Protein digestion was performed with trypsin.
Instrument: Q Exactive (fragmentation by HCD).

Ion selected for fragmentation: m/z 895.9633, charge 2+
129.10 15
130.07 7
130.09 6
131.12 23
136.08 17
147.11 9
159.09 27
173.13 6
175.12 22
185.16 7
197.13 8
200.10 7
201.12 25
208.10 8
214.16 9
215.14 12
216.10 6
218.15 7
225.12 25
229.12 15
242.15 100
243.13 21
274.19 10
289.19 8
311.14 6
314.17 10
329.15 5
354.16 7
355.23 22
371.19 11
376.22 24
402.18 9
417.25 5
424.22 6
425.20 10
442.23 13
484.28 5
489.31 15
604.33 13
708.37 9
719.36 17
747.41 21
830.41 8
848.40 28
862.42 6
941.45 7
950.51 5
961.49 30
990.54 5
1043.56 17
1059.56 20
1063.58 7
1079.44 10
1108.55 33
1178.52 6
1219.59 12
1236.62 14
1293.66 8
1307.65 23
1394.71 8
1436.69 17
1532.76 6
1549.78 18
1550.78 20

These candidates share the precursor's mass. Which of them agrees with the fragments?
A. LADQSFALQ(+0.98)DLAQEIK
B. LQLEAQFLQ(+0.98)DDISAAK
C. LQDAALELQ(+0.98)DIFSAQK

Option B, LQLEAQFLQ(+0.98)DDISAAK. b and y ions that find a matching peak: 1 for A, 17 for B and 3 for C.

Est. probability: 99%
Ions assigned: y1 (147.11), y2 (218.15), y3 (289.19), y4 (376.22), y5 (489.31), y6 (604.33), y7 (719.36), y8 (848.40), y9 (961.49), y10 (1108.55), y11 (1236.62), y12 (1307.65), y13 (1436.69), y14 (1549.78), b2 (242.15), b3 (355.23), b4 (484.28), y1-18 (129.10), y1-17 (130.09), y2-17 (201.12), y11-17 (1219.59), y14-17 (1532.76), y15-18^2 (830.41), b2-17 (225.12), a2 (214.16), internal AQ (200.10), internal LE-28 (215.14), internal DI (229.12), internal LE (243.13), internal EAQ-18 (311.14), internal LEA (314.17), internal EAQ (329.15), internal QLE (371.19), internal QLEA (442.23), y14 M+1 (1550.78)